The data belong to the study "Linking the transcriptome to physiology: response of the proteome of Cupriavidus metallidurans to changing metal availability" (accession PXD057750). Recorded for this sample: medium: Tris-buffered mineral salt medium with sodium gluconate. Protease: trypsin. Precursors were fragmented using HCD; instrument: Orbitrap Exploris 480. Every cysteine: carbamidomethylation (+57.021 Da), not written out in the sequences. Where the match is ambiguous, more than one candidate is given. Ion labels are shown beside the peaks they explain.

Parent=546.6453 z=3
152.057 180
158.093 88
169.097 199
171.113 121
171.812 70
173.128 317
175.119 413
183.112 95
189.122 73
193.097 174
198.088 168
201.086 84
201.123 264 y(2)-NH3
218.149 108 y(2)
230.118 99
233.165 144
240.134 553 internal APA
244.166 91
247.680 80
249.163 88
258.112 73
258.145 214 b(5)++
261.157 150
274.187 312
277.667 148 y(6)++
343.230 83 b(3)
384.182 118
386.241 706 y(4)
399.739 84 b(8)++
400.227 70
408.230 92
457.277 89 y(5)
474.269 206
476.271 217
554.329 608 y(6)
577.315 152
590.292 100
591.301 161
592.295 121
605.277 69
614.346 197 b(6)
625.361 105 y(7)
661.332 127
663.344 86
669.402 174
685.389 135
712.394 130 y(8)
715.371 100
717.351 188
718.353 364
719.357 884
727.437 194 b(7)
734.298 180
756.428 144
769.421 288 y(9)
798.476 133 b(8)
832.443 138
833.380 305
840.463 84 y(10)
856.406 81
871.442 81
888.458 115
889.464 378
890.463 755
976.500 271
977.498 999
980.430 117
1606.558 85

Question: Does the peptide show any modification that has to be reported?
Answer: No reportable modification.

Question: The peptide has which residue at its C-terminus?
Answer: Lysine [K].

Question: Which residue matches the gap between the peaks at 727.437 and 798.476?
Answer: Subtraction gives 71.039, which matches the residue mass of alanine (A) (71.037).

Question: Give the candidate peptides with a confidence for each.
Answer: ITKGDVLAAGSAPAPAAK (confidence 99%)

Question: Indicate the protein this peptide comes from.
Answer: Dihydrolipoyllysine-residue succinyltransferase component of 2-oxoglutarate dehydrogenase complex (sucB, Q1LLP8), residues 144 to 161.